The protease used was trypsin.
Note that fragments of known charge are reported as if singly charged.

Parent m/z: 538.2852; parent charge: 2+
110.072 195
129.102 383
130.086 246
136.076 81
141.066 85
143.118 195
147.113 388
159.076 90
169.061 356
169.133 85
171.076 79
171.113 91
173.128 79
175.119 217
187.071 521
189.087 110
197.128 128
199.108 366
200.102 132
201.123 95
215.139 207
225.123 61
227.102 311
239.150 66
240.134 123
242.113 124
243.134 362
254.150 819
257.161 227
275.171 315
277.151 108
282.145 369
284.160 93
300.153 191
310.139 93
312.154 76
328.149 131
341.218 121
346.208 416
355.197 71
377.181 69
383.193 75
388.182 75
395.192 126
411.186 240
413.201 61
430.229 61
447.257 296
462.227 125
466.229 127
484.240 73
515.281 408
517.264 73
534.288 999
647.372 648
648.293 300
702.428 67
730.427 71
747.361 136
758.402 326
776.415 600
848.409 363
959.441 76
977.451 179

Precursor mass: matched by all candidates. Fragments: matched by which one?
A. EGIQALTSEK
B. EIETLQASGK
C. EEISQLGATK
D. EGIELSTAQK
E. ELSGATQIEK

D. The counts of b and y ions that match are 4 for A, 2 for B, 1 for C, 9 for D and 2 for E.

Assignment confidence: 99%
Fragment matches: 129.102 -> y1-H2O+, 130.086 -> y1-NH3+, 143.118 -> internal-GI-CO, 147.113 -> y1+, 159.076 -> a2+, 169.061 -> b2-H2O+, 171.076 -> internal-ST-H2O, 171.113 -> internal-GI, 173.128 -> internal-LS-CO, 187.071 -> b2+, 189.087 -> internal-ST, 200.102 -> internal-AQ, 201.123 -> internal-LS, 215.139 -> internal-IE-CO, 225.123 -> internal-IE-H2O, 243.134 -> internal-IE, 257.161 -> y2-H2O+, 275.171 -> y2+, 282.145 -> b3-H2O+, 300.153 -> b3+, 346.208 -> y3+, 388.182 -> internal-STAQ, 411.186 -> b4-H2O+, 430.229 -> y4-NH3+, 447.257 -> y4+, 517.264 -> y5-NH3+, 534.288 -> y5+, 647.372 -> y6+, 758.402 -> y7-H2O+, 776.415 -> y7+